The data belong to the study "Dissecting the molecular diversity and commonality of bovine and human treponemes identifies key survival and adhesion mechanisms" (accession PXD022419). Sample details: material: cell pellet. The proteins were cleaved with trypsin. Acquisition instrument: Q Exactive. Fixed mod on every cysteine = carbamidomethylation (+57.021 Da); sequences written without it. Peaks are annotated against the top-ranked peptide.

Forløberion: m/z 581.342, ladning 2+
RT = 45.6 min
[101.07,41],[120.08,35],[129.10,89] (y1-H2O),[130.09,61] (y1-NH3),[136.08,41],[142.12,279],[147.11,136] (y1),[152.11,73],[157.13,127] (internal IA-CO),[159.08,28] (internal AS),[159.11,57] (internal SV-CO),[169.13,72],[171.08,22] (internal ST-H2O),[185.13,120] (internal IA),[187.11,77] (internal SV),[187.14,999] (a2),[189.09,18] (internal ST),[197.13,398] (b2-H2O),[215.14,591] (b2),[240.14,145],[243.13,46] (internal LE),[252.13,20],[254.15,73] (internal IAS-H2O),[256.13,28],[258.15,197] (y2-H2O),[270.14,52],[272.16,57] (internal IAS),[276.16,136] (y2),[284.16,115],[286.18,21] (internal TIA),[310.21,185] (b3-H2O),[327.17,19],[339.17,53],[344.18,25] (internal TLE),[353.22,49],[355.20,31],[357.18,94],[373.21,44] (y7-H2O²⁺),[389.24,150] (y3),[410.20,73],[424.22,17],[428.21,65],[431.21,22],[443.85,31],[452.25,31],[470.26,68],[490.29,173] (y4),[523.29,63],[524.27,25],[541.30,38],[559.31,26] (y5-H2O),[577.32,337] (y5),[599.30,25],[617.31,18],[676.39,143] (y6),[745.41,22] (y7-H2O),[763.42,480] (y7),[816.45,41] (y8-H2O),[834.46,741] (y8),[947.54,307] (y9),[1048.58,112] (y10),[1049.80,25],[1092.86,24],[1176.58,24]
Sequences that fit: {"ITIASVSTLEK": "firm, 99%"}
Monoisotopic mass: 1160.6653 Da; Backbone bonds with an ion: 10 of 10; From protein: Large ribosomal subunit protein uL18 (rplR, A0AA87NSZ9); Protein positions: 52-62; Measured neutral mass: 1160.669 Da